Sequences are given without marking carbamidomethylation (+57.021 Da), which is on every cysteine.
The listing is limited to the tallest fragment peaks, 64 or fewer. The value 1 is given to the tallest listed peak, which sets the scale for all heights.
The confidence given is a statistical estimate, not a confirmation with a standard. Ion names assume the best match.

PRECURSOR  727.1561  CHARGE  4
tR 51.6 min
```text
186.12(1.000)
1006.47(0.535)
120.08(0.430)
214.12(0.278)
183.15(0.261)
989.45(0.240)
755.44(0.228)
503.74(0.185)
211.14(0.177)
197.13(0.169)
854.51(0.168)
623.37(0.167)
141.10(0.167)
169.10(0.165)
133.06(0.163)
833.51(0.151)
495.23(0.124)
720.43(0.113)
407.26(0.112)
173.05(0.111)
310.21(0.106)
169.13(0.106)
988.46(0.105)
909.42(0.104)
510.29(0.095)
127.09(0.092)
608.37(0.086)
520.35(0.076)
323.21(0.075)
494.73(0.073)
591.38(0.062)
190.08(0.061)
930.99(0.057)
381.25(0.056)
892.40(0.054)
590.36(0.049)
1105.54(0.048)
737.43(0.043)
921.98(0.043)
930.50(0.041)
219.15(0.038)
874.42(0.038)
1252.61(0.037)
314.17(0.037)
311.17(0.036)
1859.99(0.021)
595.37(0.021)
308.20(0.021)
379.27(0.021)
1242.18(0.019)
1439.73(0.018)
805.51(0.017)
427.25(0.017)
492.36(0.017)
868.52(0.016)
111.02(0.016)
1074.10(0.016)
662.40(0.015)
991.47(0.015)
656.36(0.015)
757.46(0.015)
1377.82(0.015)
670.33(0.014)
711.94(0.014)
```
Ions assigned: {"Imm-F": 120.08, "y1": 133.06, "int(VP-CO)": 169.13, "y2-NH3": 173.05, "int(PL-CO)": 183.15, "a2": 186.12, "y2": 190.08, "int(VP)": 197.13, "int(PL)": 211.14, "b2": 214.12, "int(PLP)": 308.20, "int(VPL)": 310.21, "b3": 311.17, "int(IAE)": 314.17, "int(PPK)": 323.21, "int(PVIA)": 381.25, "int(VPLP)": 407.26, "int(IAEL)": 427.25, "y9-H2O^2": 494.73, "y9-NH3^2": 495.23, "y9^2": 503.74, "int(PVIAE)": 510.29, "int(PLPVI)": 520.35, "int(PPKVSV)": 608.37, "int(PVIAEL)": 623.37, "int(PPRDGF)": 670.33, "y8-NH3": 892.40, "y8": 909.42, "y17-NH3^2": 921.98, "y17^2": 930.50, "y17^2 iso1": 930.99, "y9-H2O": 988.46, "y9-NH3": 989.45, "y9": 1006.47, "y10": 1105.54, "y11": 1252.61, "y17": 1859.99}
Interpretation: NVPLPVIAELPPKVSVFVPPRDGFFGN
Assignment confidence: 90%
Alternative assignments: none in contention
Formula: C139H213N33O35 | Calculated mass: 2904.5902 Da | Share of listed intensity explained: 77% | Neutral mass: 2904.595 Da | Order not shown by the fragments: N1-V2, L4-L10, P11-V16, P20-F25

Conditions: Material from Homo sapiens was analysed. Sample conditions: material: urine; clinical group: healthy; extract: protein fraction (ultrafiltration retentate, digested); fraction: fraction 6; method: LC-MS/MS, Q Exactive. Fragmentation was done with HCD.